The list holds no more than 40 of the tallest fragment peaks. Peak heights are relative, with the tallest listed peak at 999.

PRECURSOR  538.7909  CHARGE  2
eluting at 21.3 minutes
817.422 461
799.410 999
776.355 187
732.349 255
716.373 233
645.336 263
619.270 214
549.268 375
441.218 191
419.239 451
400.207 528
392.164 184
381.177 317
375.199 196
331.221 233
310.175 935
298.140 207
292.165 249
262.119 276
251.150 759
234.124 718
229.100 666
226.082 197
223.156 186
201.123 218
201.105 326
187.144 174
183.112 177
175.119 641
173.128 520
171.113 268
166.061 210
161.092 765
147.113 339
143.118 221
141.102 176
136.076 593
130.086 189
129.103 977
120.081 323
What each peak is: 161.092 is y2; 251.150 is b2; 419.239 is b4; 645.336 is b6; 716.373 is b7; 817.422 is b8; 799.410 is b8-18; 400.207 is b8-18^2+; 223.156 is a2; 298.140 is internal APE
First choice: LHPAPEATVAA (prob. 99%)
Modifications: none
Chemical formula: C48H77N13O15
Mass error: +1.0 ppm
Matched intensity: 32%
Bonds covered: 6 of 10
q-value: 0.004
Protein: Probable D-lactate dehydrogenase, mitochondrial (Ldhd, Q7TNG8)
Residues: 239-249
Specificity: one end was not made by the enzyme

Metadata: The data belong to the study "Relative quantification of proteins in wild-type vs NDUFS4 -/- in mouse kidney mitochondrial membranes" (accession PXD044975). organism=Mus musculus. Sample conditions: material: kidney mitochondrial membranes; genotype: wild type; health: healthy; time: age 4-5 weeks. The digest was prepared with trypsin. The peptide ions were fragmented by HCD; the mass spectrometer was Q Exactive HF.